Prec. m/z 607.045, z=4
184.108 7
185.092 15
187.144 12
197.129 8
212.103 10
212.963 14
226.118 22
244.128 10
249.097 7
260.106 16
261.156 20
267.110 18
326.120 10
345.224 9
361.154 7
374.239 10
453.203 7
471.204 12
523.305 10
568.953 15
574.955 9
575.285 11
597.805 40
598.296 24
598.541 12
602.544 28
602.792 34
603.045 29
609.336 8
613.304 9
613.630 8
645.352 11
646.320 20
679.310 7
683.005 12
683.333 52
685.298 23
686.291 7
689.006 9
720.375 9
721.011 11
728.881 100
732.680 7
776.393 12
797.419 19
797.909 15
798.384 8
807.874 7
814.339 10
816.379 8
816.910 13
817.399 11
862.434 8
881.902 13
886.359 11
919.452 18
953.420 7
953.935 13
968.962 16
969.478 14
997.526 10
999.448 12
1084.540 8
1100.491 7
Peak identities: 261.156: y2 +NK; 374.239: y3 +L; 645.352: y5 +E[Methyl]Q; 776.393: y6 +M; 728.881: y12 2+; 797.419: y13 2+ +H; 574.955: y14 3+ +E; 919.452: y15 2+ +D; 613.304: y15 3+; 968.962: y16 2+ +V; 646.320: y16 3+; 689.006: y17 3+ +Q; 732.680: y18 3+ +M; 361.154: b3 +QTM; 244.128: y2-NH3; 720.375: y12-NH3 2+; 212.103: b2-H2O; 471.204: b4-H2O; 685.298: b6-H2O; 686.291: b6-NH3; 814.339: b7-H2O; 816.379: b14-H2O 2+; 881.902: b15-H2O 2+; 953.420: b16-H2O 2+; 953.935: b16-NH3 2+; 602.544: prec-H2O 4+; 602.792: prec-NH3 4+; 226.118: internal PQ; 249.097: internal EH-H2O; 260.106: internal MQ; 267.110: internal EH; 575.285: y14 3+ 13C; 603.045: prec-NH3 4+ 13C
Potential peptides:
1. QTMQVDEHPRPQTTME[Methyl]QLNK | 85%
Modified residues: methylation on E16 | Elemental formula: C100H165N31O35S2 | Monoisotopic mass: 2424.1526 Da | Intensity explained: 58% | Backbone bonds with an ion: 11 of 19 | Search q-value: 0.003 | Protein match: 3-ketoacyl-CoA thiolase, mitochondrial (ACAA2, Q3T0R7) | Taxon: Bos taurus | Residues whose order the peaks leave open: Q1-T2, P9-T14, E16-Q17, N19-K20

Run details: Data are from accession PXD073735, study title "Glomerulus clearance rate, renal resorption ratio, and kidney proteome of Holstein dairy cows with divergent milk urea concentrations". Sample origin: Bos taurus. Recorded for this sample: strain: German Holstein; material: kidney cortex and medulla; medium: total mixed ration, 15% crude protein. The peptides come from proteins digested with trypsin. Data acquired on Q Exactive HF.